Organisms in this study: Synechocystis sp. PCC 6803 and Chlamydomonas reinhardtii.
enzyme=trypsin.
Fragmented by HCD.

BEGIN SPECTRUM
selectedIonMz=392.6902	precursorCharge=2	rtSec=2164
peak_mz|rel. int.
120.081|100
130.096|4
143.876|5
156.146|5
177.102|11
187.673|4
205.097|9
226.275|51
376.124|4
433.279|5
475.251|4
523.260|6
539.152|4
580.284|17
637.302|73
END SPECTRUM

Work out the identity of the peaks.
523.260 -> y4; 580.284 -> y5; 637.302 -> y6; 205.097 -> b2; 177.102 -> a2; 120.081 -> imm. F

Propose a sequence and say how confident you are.
FGGYQGR
Confidence: almost certain, 98%

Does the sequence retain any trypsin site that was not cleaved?
None were missed.